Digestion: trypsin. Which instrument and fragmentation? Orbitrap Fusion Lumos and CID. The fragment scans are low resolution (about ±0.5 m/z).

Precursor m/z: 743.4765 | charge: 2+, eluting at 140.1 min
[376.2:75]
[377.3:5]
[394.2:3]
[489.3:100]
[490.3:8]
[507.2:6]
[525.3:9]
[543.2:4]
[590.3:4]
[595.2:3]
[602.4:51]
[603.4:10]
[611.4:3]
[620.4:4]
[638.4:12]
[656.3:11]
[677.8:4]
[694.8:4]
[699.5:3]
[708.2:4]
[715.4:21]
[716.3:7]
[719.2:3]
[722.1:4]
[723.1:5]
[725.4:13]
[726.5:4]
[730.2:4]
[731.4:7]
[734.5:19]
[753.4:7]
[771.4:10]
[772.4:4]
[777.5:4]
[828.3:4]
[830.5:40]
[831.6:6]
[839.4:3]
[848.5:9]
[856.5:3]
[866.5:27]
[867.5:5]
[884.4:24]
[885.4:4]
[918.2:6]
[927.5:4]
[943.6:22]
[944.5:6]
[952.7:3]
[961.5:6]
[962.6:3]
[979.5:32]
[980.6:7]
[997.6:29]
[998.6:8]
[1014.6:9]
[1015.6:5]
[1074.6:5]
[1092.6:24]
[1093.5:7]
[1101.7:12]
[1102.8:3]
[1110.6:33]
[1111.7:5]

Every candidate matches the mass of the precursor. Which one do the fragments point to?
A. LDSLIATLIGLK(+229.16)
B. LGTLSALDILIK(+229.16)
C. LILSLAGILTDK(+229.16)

Choice B (LGTLSALDILIK(+229.16)).

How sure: confident, 99%
Fragment assignments: {"y2": 489.3, "y1": 376.2, "y3": 602.4, "y5": 830.5, "b11": 1110.6, "b10-18": 979.5, "b10": 997.6, "b9-18": 866.5, "b9": 884.4, "b11-18": 1092.6, "y6": 943.6, "y4": 715.4, "p-18(2+)": 734.5, "b7-18": 638.4, "y8": 1101.7, "b7": 656.3, "b8": 771.4, "y3+i": 603.4, "b6-18": 525.3, "y7": 1014.6, "y2+i": 490.3, "b10+i": 998.6, "b8-18": 753.4, "y4+i": 716.3, "b10-18+i": 980.6, "b11-18+i": 1093.5, "y5+i": 831.6, "y6+i": 944.5, "b9-18+i": 867.5, "y1+i": 377.3, "b11+i": 1111.7, "y7+i": 1015.6, "b6": 543.2, "b8+i": 772.4, "b9+i": 885.4, "a9": 856.5, "y8+i": 1102.8}